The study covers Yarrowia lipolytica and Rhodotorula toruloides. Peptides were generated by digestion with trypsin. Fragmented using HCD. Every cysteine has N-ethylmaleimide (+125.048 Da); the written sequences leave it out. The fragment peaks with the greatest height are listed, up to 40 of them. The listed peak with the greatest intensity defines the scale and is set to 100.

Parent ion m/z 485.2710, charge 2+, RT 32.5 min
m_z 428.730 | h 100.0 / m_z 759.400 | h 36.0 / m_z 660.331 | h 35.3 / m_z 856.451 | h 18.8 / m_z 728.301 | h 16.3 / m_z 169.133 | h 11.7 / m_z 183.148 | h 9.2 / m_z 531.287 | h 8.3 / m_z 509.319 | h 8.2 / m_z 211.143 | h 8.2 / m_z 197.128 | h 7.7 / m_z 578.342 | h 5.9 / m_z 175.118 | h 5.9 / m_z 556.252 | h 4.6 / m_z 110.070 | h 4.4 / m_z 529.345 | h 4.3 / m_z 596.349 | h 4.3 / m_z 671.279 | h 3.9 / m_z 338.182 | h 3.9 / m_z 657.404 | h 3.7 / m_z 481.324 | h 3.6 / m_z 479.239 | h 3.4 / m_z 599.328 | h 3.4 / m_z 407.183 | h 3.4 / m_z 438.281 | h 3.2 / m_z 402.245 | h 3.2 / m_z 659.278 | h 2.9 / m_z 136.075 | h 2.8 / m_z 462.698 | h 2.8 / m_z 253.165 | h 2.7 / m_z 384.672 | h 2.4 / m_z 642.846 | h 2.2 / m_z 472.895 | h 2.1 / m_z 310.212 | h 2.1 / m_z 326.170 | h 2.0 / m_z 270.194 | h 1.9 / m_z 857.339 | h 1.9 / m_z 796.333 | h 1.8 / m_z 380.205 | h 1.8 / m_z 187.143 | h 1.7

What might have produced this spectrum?
1) LPVEEQVR | firm

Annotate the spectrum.
169.13 (int PV-CO) | 175.12 (y1+) | 183.15 (a2+) | 197.13 (int PV) | 211.14 (b2+) | 310.21 (b3+) | 326.17 (int PVE) | 380.21 (y6++) | 402.25 (y3+) | 428.73 (y7++) | 531.29 (y4+) | 660.33 (y5+) | 759.40 (y6+) | 856.45 (y7+)

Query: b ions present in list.
b2 and b3.

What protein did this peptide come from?
Amine oxidase domain-containing protein (AAT19DRAFT_10370, A0A2T0A0I1, Rhodotorula toruloides), residues 115 to 122 (other genes whose proteins hold it: 3).